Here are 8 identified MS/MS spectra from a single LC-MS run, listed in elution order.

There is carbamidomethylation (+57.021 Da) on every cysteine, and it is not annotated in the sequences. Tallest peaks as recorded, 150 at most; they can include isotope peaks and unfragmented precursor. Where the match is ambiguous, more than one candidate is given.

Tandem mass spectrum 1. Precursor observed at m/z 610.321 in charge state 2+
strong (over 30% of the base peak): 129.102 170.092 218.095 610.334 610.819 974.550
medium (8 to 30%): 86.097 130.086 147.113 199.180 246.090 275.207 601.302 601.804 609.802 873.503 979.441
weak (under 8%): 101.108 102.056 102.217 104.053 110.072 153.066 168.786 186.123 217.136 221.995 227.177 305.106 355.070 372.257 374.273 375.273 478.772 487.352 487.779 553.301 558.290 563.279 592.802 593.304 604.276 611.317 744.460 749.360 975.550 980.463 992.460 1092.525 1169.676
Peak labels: y1 +K = 147.113, y2 +K = 275.207, y3 +V = 374.273, y6 +EQI = 744.460, y7 +E = 873.503, y8 +T = 974.550, y8++ = 487.779, y9++ +M = 553.301, b2 +NM = 246.090, y1-H2O = 129.102, y1-NH3 = 130.086, y8-H2O++ = 478.772, a2 = 218.095, precursor-NH3++ = 601.804, Imm-L/I = 86.097, Imm-K = 101.108, Imm-E = 102.056, Imm-M = 104.053, y8 isotope = 975.550
Peptide call: NMTEEQIVKK (confident, 99%)
PTMs: none
Share of listed intensity explained: 45%
Observed mass: 1218.627 Da

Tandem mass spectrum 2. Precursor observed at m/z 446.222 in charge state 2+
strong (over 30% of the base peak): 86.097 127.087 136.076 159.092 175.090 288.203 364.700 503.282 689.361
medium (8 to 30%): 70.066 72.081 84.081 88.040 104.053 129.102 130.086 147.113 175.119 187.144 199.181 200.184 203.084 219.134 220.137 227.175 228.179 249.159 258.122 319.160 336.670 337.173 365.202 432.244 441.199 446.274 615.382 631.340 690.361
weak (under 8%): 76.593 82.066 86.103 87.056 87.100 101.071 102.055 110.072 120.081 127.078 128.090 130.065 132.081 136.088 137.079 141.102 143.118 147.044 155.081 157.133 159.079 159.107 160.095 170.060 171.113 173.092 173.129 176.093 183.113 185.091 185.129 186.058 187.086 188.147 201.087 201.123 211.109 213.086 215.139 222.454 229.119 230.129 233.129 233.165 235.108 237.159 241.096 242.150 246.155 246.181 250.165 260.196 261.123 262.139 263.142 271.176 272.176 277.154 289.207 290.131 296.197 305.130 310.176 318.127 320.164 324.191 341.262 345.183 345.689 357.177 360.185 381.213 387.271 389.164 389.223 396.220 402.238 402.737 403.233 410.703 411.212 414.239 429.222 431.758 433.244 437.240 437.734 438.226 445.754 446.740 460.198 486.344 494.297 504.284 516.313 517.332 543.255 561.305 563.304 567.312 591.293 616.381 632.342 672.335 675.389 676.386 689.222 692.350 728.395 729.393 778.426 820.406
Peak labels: y1 +K = 147.113, y2 +D = 262.139, y3 +G = 319.160, y4 +L = 432.244, y5 +A = 503.282, y6 +W = 689.361, y6++ = 345.183, y7 +M = 820.406, y7++ = 410.703, b2 +AM = 203.084, b3 +W = 389.164, b4 +A = 460.198, y1-H2O = 129.102, y1-NH3 = 130.086, y6-NH3 = 672.335, y6-NH3++ = 336.670, a2 = 175.090, internal LG-CO = 143.118, internal AL-CO = 157.133, internal LG = 171.113, internal AL = 185.129, internal WA-CO = 230.129, internal ALG = 242.150, internal WA = 258.122, internal MW-CO = 290.131, internal MW = 318.127, internal ALGD = 357.177, Imm-K-NH3 = 84.081, Imm-L/I = 86.097, Imm-D = 88.040, Imm-M = 104.053, Imm-W = 159.092, Imm-L/I isotope = 87.100, Imm-W isotope = 160.095, a2 isotope = 176.093, y2 isotope = 263.142, y3 isotope = 320.164, y6-NH3++ isotope = 337.173, y4 isotope = 433.244, y5 isotope = 504.284, y6 isotope = 690.361
Peptide call: AMWALGDK (confident, 99%)
PTMs: none
Share of listed intensity explained: 47%
Observed mass: 890.429 Da

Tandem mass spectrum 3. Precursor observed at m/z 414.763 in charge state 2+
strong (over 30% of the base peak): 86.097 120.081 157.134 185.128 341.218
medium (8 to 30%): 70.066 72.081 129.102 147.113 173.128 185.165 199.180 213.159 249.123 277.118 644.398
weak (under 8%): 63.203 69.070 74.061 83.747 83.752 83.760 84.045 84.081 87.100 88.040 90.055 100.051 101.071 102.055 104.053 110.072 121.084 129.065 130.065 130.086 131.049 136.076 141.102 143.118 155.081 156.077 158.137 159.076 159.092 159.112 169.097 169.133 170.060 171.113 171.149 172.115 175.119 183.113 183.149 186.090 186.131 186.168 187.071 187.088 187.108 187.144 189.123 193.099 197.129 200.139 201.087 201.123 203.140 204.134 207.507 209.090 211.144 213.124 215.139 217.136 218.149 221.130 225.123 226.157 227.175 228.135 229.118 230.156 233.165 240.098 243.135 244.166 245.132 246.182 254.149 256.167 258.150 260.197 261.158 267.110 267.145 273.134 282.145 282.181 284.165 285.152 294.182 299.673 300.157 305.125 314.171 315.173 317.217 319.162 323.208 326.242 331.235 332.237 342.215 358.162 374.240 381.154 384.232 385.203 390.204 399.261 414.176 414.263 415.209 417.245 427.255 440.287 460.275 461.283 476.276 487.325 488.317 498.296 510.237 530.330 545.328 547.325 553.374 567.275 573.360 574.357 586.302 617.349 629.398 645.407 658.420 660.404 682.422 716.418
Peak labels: y1 +K = 147.113, y2 +A = 218.149, y3 +L = 331.235, y4 +E = 460.275, y5 +L = 573.360, y6 +A = 644.398, b2 +AL = 185.128, b3 +A = 256.167, b5 +LE = 498.296, b7 +LA = 682.422, y1-H2O = 129.102, y1-NH3 = 130.086, y2-H2O = 200.139, y2-NH3 = 201.123, a2 = 157.134, internal LE-CO = 215.139, internal LE-H2O = 225.123, internal LE = 243.135, internal ALE = 314.171, internal LALE = 427.255, Imm-E-H2O = 84.045, Imm-K-NH3 = 84.081, Imm-L/I = 86.097, Imm-E = 102.055, Imm-L/I isotope = 87.100, a2 isotope = 158.137, b2 isotope = 186.131, internal ALE isotope = 315.173, y3 isotope = 332.237, y4 isotope = 461.283, y6 isotope = 645.407
Peptide call: ALALELAK (confident, 98%)
PTMs: none
Share of listed intensity explained: 46%
Observed mass: 827.511 Da
Probably mixed in: FELVPPK/2 at m/z 415.24, with y2 = 244.166, b2 = 277.118, y3 = 341.218, b3 = 390.204, y4 = 440.287, y5 = 553.374

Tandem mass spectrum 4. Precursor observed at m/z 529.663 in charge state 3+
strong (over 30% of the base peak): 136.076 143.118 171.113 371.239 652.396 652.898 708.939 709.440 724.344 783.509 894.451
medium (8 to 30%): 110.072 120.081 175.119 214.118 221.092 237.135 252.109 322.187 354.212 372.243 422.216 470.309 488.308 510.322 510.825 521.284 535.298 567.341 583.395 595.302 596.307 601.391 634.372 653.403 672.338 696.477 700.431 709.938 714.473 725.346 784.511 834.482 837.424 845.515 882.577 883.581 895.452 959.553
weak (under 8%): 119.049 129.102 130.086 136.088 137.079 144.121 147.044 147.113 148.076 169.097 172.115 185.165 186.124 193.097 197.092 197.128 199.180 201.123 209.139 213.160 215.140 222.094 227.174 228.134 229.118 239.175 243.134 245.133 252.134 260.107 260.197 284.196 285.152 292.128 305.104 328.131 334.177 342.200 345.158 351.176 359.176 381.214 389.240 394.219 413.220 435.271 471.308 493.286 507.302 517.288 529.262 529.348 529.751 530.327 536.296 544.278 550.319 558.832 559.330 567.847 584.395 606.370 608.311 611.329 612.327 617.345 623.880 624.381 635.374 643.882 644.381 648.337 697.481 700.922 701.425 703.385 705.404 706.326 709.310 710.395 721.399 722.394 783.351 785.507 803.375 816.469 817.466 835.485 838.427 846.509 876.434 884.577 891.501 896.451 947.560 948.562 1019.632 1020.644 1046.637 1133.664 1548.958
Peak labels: y1 +R = 175.119, y3 +PV = 371.239, y3++ = 186.124, y4 +V = 470.309, y5 +I = 583.395, y6 +L = 696.477, y7 +S = 783.509, y8 +V = 882.577, y9 +H = 1019.632, y9++ = 510.322, y10++ +N = 567.341, y11++ +L = 623.880, y12++ +G = 652.396, y13++ +I = 708.939, b2 +AV = 171.113, b3 +I = 284.196, b7 = 705.404, b9 +VS = 891.501, y3-NH3 = 354.212, y10-NH3++ = 558.832, y12-NH3++ = 643.882, y13-NH3++ = 700.431, a2 = 143.118, internal VI-CO = 185.165, internal VP = 197.128, internal LI-CO = 199.180, internal SL = 201.123, internal HV-CO = 209.139, internal VI = 213.160, internal LI = 227.174, internal LN = 228.134, internal HV = 237.135, internal NH = 252.109, internal NHV = 351.176, internal GLNH = 422.216, Imm-H = 110.072, a2 isotope = 144.121, b2 isotope = 172.115, y3 isotope = 372.243, y9++ isotope = 510.825, y10-NH3++ isotope = 559.330, y10++ isotope = 567.847, y5 isotope = 584.395, y11++ isotope = 624.381, y12-NH3++ isotope = 644.381, y12++ isotope = 652.898, y12++ 2nd isotope = 653.403, y6 isotope = 697.481, y13++ isotope = 709.440, y13++ 2nd isotope = 709.938, y7 isotope = 784.511, y8 isotope = 883.581, y8 2nd isotope = 884.577, y9 isotope = 1020.644
Peptide call: AVIGLNHVSLIVPVR (confident, 99%)
PTMs: none
Share of listed intensity explained: 55%
Observed mass: 1585.967 Da
Probably mixed in: VNMLIVELK/2 at m/z 529.82, with y1 = 147.113, b2 = 214.118, y2 = 260.197, b3 = 345.158, y3 = 389.240, y4 = 488.308, y5 = 601.391, y6 = 714.473, y7 = 845.515, y8 = 959.553

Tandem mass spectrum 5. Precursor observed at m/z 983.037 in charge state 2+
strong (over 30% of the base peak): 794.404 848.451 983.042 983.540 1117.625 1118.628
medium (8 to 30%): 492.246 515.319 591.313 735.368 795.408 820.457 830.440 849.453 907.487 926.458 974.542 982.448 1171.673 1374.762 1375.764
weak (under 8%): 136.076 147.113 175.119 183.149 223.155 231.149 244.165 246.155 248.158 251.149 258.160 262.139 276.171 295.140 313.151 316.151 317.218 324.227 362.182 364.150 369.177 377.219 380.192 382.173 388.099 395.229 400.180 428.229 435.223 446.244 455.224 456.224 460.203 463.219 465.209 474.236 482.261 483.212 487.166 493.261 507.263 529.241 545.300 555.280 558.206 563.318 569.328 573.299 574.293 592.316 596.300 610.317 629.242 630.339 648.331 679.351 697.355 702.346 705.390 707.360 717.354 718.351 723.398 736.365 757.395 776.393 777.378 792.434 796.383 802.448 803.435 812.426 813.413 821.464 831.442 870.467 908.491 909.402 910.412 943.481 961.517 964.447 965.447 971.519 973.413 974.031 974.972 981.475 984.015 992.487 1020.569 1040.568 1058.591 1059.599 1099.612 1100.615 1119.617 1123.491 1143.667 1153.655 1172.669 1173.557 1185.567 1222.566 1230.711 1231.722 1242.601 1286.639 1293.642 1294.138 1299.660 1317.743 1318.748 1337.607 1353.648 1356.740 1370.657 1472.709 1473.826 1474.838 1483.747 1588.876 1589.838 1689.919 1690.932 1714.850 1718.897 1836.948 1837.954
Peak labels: y1 +K = 147.113, y2 +T = 248.158, y3 +F = 395.229, y4 +S = 482.261, y5 +Q = 610.317, y6 +S = 697.355, y7 +P = 794.404, y8 +L = 907.487, y9 +I = 1020.569, y10 +P = 1117.625, y11 +I = 1230.711, y12 +S = 1317.743, y13 +G = 1374.762, y14 +V = 1473.826, y16 +TD = 1689.919, b2 +KF = 276.171, b3 +T = 377.219, b4 +D = 492.246, b5 +V = 591.313, b6 +G = 648.331, b7 +S = 735.368, b8 +I = 848.451, b10 +PI = 1058.591, b11 +L = 1171.673, y7-H2O = 776.393, y7-NH3 = 777.378, y10-H2O = 1099.612, y13-H2O = 1356.740, b2-H2O = 258.160, b4-H2O = 474.236, b5-H2O = 573.299, b5-NH3 = 574.293, b7-H2O = 717.354, b8-H2O = 830.440, b10-H2O = 1040.568, b11-H2O = 1153.655, a5 = 563.318, a8 = 820.457, precursor-H2O++ = 974.031, precursor++ = 983.042, internal PSQ-H2O = 295.140, internal PSQ = 313.151, internal TDV = 316.151, internal IPI = 324.227, internal FTD = 364.150, internal PSQS = 400.180, internal FTDV = 463.219, b5 isotope = 592.316, b7-H2O isotope = 718.351, b7 isotope = 736.365, y7 isotope = 795.408, a8 isotope = 821.464, b8-H2O isotope = 831.442, b8 isotope = 849.453, y8 isotope = 908.491, precursor++ isotope = 983.540, b10 isotope = 1059.599, y10-H2O isotope = 1100.615, y10 isotope = 1118.628, b11 isotope = 1172.669, y11 isotope = 1231.722, y12 isotope = 1318.748, y13 isotope = 1375.764, y14 isotope = 1474.838, y16 isotope = 1690.932
Peptide call: KFTDVGSIPILPSQSFTK (confident, 99%)
PTMs: none
Share of listed intensity explained: 75%
Observed mass: 1964.059 Da

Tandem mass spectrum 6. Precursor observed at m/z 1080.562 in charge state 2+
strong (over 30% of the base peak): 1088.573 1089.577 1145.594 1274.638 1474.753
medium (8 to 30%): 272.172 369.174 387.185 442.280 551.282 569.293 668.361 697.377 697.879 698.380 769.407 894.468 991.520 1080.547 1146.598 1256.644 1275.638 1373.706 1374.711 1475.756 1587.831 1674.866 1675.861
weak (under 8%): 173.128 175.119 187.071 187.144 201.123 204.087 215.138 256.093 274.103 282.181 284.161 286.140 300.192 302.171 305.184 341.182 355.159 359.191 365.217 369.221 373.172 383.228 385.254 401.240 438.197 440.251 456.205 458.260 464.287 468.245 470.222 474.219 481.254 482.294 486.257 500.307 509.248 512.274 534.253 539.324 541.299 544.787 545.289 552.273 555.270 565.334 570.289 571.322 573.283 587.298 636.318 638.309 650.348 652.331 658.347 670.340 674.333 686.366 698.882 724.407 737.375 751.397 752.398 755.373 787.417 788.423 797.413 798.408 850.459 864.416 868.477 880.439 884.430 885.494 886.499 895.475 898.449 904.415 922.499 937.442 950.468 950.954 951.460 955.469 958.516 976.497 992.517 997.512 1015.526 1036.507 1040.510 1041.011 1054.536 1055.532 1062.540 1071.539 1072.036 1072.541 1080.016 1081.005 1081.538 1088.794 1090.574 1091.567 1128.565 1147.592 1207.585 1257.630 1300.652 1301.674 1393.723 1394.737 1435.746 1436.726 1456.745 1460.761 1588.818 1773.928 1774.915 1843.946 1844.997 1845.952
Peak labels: y1 +R = 175.119, y2 +P = 272.172, y3 +L = 385.254, y4 +G = 442.280, y5 +E = 571.322, y7 +PE = 797.413, y8 +P = 894.468, y9 +P = 991.520, y10 +P = 1088.573, y10++ = 544.787, y11 +G = 1145.594, y12 +E = 1274.638, y13 +V = 1373.706, y14 +T = 1474.753, y15 +L = 1587.831, y16 +S = 1674.866, y17 +V = 1773.928, b2 +GE = 187.071, b3 +S = 274.103, b4 +I = 387.185, b5 +V = 486.257, b6 +S = 573.283, b7 +L = 686.366, b8 +T = 787.417, b9 +V = 886.499, b10 +E = 1015.526, b11 +G = 1072.541, b15 = 1460.761, y11-NH3 = 1128.565, y12-H2O = 1256.644, y14-H2O = 1456.745, b3-H2O = 256.093, b4-H2O = 369.174, b5-H2O = 468.245, b6-H2O = 555.270, b7-H2O = 668.361, b8-H2O = 769.407, b9-H2O = 868.477, b10-H2O = 997.512, b11-H2O = 1054.536, a4 = 359.191, a5 = 458.260, a6 = 545.289, precursor-H2O++ = 1071.539, internal SI-CO = 173.128, internal LT-CO = 187.144, internal SI = 201.123, internal LT = 215.138, internal SIV-H2O = 282.181, internal SLT-H2O = 284.161, internal VEG = 286.140, internal SIV = 300.192, internal SLT = 302.171, internal VSLT = 401.240, b8 isotope = 788.423, y8 isotope = 895.475, y9 isotope = 992.517, b11-H2O isotope = 1055.532, precursor-H2O++ isotope = 1072.036, y10 isotope = 1089.577, y10 2nd isotope = 1090.574, y11 isotope = 1146.598, y11 2nd isotope = 1147.592, y12 isotope = 1275.638, y13 isotope = 1374.711, y14 isotope = 1475.756, y16 isotope = 1675.861
Peptide call: GESIVSLTVEGPPPPEEGLPR (confident, 99%)
PTMs: none
Share of listed intensity explained: 72%
Observed mass: 2159.109 Da

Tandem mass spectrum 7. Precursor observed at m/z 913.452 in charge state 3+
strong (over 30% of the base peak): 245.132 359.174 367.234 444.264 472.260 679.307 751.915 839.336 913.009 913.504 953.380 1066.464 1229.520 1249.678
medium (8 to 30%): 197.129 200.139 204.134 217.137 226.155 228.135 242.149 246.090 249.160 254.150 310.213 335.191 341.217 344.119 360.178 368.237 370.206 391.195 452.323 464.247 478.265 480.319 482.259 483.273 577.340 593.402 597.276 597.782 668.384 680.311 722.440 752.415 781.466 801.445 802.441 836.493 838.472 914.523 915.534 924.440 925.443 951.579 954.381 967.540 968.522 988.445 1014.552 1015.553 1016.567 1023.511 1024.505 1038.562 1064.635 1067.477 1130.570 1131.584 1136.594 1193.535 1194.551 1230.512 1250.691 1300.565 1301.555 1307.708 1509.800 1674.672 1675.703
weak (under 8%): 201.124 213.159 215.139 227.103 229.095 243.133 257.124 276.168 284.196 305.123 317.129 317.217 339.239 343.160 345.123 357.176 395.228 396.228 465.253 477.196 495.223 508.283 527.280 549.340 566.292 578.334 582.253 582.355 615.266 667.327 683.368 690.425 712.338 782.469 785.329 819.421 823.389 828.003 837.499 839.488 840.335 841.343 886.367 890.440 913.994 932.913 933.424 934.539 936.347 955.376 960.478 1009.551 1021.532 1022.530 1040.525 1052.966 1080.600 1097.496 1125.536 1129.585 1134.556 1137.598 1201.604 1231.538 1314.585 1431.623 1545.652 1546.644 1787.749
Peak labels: y3 +STK = 335.191, y4 +C = 495.223, y5 +S = 582.253, y6 +P = 679.307, y7 +C = 839.336, y8 +N = 953.380, y8++ = 477.196, y9 +I = 1066.464, y10 +Y = 1229.520, y10++ = 615.266, y11 +A = 1300.565, y12 +M = 1431.623, y13 +N = 1545.652, y14 +E = 1674.672, y15 +I = 1787.749, b2 +IM = 245.132, b3 +N = 359.174, b4 +I = 472.260, b6 +PV = 668.384, b7 +I = 781.466, b8 +G = 838.472, b9 +L = 951.579, b10 +I = 1064.635, b14 = 1509.800, y8-NH3 = 936.347, y20-NH3++ = 1125.536, b9-NH3 = 934.539, a2 = 217.137, a4 = 444.264, internal PV = 197.129, internal NI-CO = 200.139, internal VI = 213.159, internal IE-CO = 215.139, internal NI = 228.135, internal IE = 243.133, internal MN = 246.090, internal IGL = 284.196, internal IPV = 310.213, internal NMA = 317.129, internal CPS = 345.123, internal IEN = 357.176, internal PVIG = 367.234, internal YIN = 391.195, internal PVIGL = 480.319, internal PVIGLI = 593.402, b3 isotope = 360.178, internal PVIG isotope = 368.237, y6 isotope = 680.311, b7 isotope = 782.469, y7 isotope = 840.335, y7 2nd isotope = 841.343, y8 isotope = 954.381, y13 isotope = 1546.644
Peptide call: IMNIPVIGLIENMAYINCPSCSTK (confident, 99%)
PTMs: only the fixed ones
Share of listed intensity explained: 47%
Observed mass: 2737.334 Da
Probably mixed in: LQQLVSGIASAVGLDANALLGGEVAALGK/3 at m/z 912.51, with y2 = 204.134, b2 = 242.149, y3 = 317.217, b3 = 370.206, y9 = 801.445, y10 = 914.523

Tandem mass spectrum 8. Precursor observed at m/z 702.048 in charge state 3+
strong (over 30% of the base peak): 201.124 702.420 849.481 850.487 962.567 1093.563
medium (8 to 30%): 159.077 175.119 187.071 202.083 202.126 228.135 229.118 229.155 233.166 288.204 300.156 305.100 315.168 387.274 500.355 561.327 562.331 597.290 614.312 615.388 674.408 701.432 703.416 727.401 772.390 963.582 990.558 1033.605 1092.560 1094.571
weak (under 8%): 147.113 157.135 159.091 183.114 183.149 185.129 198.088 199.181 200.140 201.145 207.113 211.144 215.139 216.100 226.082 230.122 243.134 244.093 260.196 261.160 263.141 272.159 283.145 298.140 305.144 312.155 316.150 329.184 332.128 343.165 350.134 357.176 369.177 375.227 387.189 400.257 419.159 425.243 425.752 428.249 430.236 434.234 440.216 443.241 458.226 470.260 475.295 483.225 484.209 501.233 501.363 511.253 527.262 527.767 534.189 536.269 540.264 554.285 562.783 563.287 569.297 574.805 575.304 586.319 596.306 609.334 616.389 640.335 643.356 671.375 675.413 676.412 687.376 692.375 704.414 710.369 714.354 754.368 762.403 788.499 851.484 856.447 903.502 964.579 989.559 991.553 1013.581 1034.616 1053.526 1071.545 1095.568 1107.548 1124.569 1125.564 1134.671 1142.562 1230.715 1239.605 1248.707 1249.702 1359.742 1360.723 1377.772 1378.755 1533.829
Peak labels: y1 +R = 175.119, y2 +L = 288.204, y3 +V = 387.274, y4 +I = 500.355, y5 +D = 615.388, y7 +FS = 849.481, y7++ = 425.243, y8 +L = 962.567, y9 +A = 1033.605, y10 +T = 1134.671, y11 +N = 1248.707, b2 +DA = 187.071, b3 +L = 300.156, b4 +S = 387.189, b5 +N = 501.233, b6 +I = 614.312, b7 +L = 727.401, b8 +E = 856.447, b10 +NT = 1071.545, b11 +A = 1142.562, y12-H2O = 1359.742, y12-NH3 = 1360.723, b4-H2O = 369.177, b5-H2O = 483.225, b5-NH3 = 484.209, b6-H2O = 596.306, b6-NH3 = 597.290, b7-NH3 = 710.369, b10-H2O = 1053.526, b11-H2O = 1124.569, b11-NH3 = 1125.564, a2 = 159.077, a3 = 272.159, a6 = 586.319, internal AL-CO = 157.135, internal LS-H2O = 183.114, internal AL = 185.129, internal NT-H2O = 198.088, internal NI-CO = 200.140, internal LS = 201.124, internal SN = 202.083, internal LE-CO = 215.139, internal NT = 216.100, internal EN-H2O = 226.082, internal NI = 228.135, internal DI = 229.118, internal LF-CO = 233.166, internal LE = 243.134, internal EN = 244.093, internal LF = 261.160, internal SDI-H2O = 298.140, internal LSN = 315.168, internal SDI = 316.150, internal FSD = 350.134, internal LEN = 357.176, internal LSNI = 428.249, internal LENT = 458.226, internal NILE = 470.260, internal LS isotope = 202.126, internal DI isotope = 230.122, y4 isotope = 501.363, y5 isotope = 616.389, y7 isotope = 850.487, y7 2nd isotope = 851.484, y9 isotope = 1034.616, y11 isotope = 1249.702
Peptide call: DALSNILENTALFSDIVLR (confident, 99%)
PTMs: none
Share of listed intensity explained: 60%
Observed mass: 2103.122 Da

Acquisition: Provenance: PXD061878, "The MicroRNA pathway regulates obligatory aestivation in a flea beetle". Species sampled: Psylliodes chrysocephalus. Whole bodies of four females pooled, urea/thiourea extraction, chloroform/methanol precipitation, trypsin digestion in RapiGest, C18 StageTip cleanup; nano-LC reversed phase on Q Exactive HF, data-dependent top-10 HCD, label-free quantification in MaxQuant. Sample conditions: material: whole body, adult females (pool of 4). Proteins were cut into peptides with trypsin. Fragmentation by HCD.